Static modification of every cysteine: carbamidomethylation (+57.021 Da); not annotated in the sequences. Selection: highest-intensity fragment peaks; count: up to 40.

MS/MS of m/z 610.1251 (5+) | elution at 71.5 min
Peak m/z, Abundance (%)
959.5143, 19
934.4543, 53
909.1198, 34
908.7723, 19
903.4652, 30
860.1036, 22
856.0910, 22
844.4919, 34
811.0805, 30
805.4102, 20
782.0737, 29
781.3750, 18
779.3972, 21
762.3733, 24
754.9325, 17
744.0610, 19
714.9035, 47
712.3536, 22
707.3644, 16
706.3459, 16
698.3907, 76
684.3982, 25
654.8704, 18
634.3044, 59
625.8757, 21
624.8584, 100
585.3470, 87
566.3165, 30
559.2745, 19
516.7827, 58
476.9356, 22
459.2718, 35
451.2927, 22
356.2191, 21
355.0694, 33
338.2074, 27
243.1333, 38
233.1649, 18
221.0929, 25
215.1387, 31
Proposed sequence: ELILFSNSDNERSIPSLVDGFKPGQRK (0.90)
Modifications: none | Chemical formula: C134H216N38O43 | Theoretical neutral mass: 3045.5883 Da | Precursor mass error: +0.3 ppm | Cleavages seen: 11 of 26 | Taxon: Homo sapiens | Measured neutral mass: 3045.589 Da | Order not shown by the fragments: E1-L2, S8-I14, P15-L17, G20-K22, P23-K27
Ion assignments:
585.3470: y5
516.7827: y9++
714.9035: y13++
243.1333: b2
459.2718: y8++
215.1387: a2
811.0805: y22+++
566.3165: y10++
782.0737: y21+++
338.2074: b3-H2O
451.2927: b4-H2O
476.9356: y13+++
860.1036: y23+++
356.2191: b3
744.0610: y20+++

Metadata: Source organism: Homo sapiens. Sample details: strain: U2OS; treatment: hydroxyurea; time: 24 h; extract: His10-SUMO-2 conjugate purification (denaturing). The proteins had been digested by trypsin. The fragments were produced by HCD.